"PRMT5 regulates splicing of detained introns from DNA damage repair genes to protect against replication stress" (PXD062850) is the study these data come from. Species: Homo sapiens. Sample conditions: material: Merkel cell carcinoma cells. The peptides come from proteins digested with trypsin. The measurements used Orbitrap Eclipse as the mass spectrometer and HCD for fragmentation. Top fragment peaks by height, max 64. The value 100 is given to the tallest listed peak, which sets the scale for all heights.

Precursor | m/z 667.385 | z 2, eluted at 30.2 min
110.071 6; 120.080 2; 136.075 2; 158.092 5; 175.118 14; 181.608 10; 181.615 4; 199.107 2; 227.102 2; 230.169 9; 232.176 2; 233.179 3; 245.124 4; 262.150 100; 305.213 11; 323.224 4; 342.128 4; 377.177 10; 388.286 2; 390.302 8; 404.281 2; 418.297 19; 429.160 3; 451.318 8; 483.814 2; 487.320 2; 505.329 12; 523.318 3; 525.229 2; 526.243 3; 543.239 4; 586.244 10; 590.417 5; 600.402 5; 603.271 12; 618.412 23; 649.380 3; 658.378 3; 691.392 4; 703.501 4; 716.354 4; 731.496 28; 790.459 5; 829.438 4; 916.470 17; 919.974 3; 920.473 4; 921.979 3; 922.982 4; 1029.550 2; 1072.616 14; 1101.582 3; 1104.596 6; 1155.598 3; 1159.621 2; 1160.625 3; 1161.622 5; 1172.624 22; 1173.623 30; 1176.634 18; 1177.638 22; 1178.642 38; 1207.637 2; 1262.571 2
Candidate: (+304.21)-ISLIPEDSR [near certain, 99%]
Modifications: a TMTpro tag on the N-terminus
Elemental formula: C52[13C]7H101N13[15N]2O19
Bonds covered: 7 of 8
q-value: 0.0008
Residues the ladder does not order: P5-E6
Annotated peaks:
158.092	y1-NH3
175.118	y1
199.107	PE-CO internal
227.102	PE internal
245.124	y2-NH3
262.150	y2
305.213	intact tag
342.128	PED internal
377.177	y3
390.302	a1
418.297	b1
429.160	PEDS internal
487.320	b2-H2O
505.329	b2
586.244	y5-NH3
590.417	a3
600.402	b3-H2O
603.271	y5
618.412	b3
658.378	precursor-H2O++
703.501	a4
716.354	y6
731.496	b4
829.438	y7
916.470	y8
1072.616	b7